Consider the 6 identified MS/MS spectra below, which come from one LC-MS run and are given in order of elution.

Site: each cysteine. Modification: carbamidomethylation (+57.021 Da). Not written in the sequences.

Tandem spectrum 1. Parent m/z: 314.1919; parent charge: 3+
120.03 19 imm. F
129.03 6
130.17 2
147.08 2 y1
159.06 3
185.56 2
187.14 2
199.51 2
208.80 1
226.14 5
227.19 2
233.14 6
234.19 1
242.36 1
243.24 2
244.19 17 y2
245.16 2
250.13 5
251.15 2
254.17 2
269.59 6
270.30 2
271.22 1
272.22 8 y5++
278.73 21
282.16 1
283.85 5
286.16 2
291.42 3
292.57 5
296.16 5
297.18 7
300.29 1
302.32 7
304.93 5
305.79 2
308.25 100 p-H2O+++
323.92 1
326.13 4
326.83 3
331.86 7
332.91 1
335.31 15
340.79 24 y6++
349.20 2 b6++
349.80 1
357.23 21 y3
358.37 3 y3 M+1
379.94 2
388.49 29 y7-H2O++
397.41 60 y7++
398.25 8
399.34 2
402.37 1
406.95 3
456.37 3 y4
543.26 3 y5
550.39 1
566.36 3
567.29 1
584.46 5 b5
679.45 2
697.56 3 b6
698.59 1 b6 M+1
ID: FIHSVLPK
Chance of being right: 0.99
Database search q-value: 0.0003
Order not fixed by the main ion series: none

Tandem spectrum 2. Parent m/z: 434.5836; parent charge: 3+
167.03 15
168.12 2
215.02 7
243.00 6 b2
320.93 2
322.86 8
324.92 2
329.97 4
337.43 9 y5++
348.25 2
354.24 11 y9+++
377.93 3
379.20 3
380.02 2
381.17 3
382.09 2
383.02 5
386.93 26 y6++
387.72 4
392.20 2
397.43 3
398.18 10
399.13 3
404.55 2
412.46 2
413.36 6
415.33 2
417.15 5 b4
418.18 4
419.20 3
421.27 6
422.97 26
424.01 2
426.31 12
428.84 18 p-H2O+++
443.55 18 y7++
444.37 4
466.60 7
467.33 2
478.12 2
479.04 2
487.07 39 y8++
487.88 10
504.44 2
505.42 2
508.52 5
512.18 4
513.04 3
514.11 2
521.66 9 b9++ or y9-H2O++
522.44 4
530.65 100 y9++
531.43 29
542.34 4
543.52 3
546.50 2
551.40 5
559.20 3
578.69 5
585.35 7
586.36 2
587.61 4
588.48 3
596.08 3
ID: [-17.0265]-QMSSLVTRRLK
Chance of being right: 0.99
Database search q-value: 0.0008
Order not fixed by the main ion series: Q1-M2, T7-K11

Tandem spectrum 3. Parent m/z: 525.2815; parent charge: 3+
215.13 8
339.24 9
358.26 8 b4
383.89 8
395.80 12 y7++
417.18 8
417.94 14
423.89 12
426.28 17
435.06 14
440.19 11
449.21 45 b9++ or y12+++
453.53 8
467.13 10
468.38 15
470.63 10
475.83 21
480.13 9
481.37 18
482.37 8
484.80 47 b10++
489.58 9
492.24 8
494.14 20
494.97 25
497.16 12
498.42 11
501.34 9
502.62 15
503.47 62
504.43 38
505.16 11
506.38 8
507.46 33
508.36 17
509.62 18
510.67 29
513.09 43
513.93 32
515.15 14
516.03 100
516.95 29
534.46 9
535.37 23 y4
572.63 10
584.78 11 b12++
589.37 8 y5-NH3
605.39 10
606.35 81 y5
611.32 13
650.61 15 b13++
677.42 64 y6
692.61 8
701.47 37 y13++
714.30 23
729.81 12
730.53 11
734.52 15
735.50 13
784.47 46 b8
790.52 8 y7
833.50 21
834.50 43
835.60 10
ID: ATGKPLSELAAEMQK
Chance of being right: 0.99
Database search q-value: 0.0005
Order not fixed by the main ion series: A1-T2, G3-K4, P5-E8, Q14-K15

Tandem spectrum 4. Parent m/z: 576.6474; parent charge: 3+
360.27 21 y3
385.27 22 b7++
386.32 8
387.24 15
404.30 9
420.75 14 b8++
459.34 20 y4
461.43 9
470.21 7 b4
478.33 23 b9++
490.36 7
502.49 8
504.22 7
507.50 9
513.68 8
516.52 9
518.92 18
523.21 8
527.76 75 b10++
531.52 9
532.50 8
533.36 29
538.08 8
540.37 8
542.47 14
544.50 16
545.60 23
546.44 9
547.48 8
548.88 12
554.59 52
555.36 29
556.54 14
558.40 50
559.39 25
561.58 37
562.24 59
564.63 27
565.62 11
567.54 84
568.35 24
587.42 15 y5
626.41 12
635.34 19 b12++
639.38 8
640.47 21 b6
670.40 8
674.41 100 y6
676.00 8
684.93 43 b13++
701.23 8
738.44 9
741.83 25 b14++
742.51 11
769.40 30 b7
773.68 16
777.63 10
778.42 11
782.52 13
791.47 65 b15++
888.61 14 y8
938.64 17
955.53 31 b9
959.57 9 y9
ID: RIAEGLEADVSQVNVK
Chance of being right: 0.99
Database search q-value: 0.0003
Order not fixed by the main ion series: R1-E4, G5-L6

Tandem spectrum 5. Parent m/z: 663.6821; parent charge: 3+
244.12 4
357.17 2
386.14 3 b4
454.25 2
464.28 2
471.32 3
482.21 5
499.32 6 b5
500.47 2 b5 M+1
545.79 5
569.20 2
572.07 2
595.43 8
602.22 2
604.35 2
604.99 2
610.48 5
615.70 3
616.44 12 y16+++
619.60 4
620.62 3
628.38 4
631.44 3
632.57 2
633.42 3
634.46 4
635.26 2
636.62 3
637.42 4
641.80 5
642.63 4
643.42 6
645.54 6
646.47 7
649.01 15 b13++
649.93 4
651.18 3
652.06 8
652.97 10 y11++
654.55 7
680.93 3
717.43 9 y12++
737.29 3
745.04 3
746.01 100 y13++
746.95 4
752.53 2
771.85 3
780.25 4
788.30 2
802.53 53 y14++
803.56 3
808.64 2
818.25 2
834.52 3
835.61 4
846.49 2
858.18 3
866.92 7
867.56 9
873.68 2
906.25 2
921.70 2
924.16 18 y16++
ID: AANELGEDVPTISERFIK
Chance of being right: 0.99
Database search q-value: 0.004
Order not fixed by the main ion series: N3-E4, D8-S13, E14-K18

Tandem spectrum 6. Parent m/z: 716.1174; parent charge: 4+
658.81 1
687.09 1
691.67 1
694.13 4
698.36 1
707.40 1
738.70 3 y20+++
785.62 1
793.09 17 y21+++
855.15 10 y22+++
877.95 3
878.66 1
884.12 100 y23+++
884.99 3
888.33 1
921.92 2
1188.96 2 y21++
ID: VISWYDNESGYSNRVVDLAAYIAKK
Chance of being right: 0.90
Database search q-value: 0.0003
Order not fixed by the main ion series: V1-I2, D6-K25

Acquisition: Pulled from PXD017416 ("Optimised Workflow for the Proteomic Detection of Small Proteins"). Derived from Bacillus subtilis subsp. subtilis str. 168. Experimental condition: strain: 168 trp+; material: cells; extract: Lys-C digest; method: LTQ Orbitrap Elite, CID. Fragmentation = CID. Fragment masses are of low resolution, good to about 0.5 m/z.